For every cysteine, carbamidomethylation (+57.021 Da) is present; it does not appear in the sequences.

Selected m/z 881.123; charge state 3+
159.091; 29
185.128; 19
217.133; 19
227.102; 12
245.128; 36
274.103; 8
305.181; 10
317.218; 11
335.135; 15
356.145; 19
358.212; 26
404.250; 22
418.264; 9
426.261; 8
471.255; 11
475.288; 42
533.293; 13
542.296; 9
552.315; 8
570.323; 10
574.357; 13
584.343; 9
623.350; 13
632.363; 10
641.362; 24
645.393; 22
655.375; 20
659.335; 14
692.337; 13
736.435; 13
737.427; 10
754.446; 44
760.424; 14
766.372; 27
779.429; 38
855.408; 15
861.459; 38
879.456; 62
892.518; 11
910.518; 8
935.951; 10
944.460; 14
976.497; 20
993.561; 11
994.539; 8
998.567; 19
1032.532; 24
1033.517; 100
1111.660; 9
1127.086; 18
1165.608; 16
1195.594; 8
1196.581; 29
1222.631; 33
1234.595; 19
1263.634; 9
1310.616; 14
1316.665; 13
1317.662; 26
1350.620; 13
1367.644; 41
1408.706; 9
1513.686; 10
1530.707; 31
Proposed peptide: LALSQAAVPFIYGNYGDTN[Deamidated]AVASGLK
Match probability: 99%
Also possible: n/a
Modifications: deamidation on N19
Monoisotopic mass: 2640.3435 Da
Bond coverage: 17 of 25
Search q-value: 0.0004
Organism: Aquifex aeolicus
Fragment matches:
159.091; 29 = ?
185.128; 19 = b2
217.133; 19 = int(PF-CO)
227.102; 12 = ?
245.128; 36 = int(PF)
274.103; 8 = int(GDT)
305.181; 10 = ?
317.218; 11 = y3
335.135; 15 = int(YGN)
356.145; 19 = ?
358.212; 26 = int(PFI)
404.250; 22 = y4
418.264; 9 = ?
426.261; 8 = ?
471.255; 11 = ?
475.288; 42 = y5
533.293; 13 = ?
542.296; 9 = ?
552.315; 8 = ?
570.323; 10 = ?
574.357; 13 = y6
584.343; 9 = b6
623.350; 13 = ?
632.363; 10 = ?
641.362; 24 = ?
645.393; 22 = y7
655.375; 20 = b7
659.335; 14 = ?
692.337; 13 = int(PFIYGN)
736.435; 13 = b8-H2O
737.427; 10 = ?
754.446; 44 = b8
760.424; 14 = y8
766.372; 27 = ?
779.429; 38 = ?
855.408; 15 = ?
861.459; 38 = ?
879.456; 62 = ?
892.518; 11 = ?
910.518; 8 = ?
935.951; 10 = y18-NH3 2+
944.460; 14 = y18 2+
976.497; 20 = y10
993.561; 11 = ?
994.539; 8 = ?
998.567; 19 = b10
1032.532; 24 = ?
1033.517; 100 = y11
1111.660; 9 = b11
1127.086; 18 = ?
1165.608; 16 = ?
1195.594; 8 = ?
1196.581; 29 = y12
1222.631; 33 = ?
1234.595; 19 = ?
1263.634; 9 = ?
1310.616; 14 = y13
1316.665; 13 = ?
1317.662; 26 = ?
1350.620; 13 = y14-NH3
1367.644; 41 = y14
1408.706; 9 = ?
1513.686; 10 = y15-NH3
1530.707; 31 = y15

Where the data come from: The origin of the sample is Aquifex aeolicus. Conditions of this sample: strain: VF5; material: cells; medium: SME mineral medium with thiosulfate under H2/CO2; time: late exponential phase; extract: total protein extract (5% SDS), S-Trap digestion. Protease used: trypsin. Instrument: Q Exactive, HCD.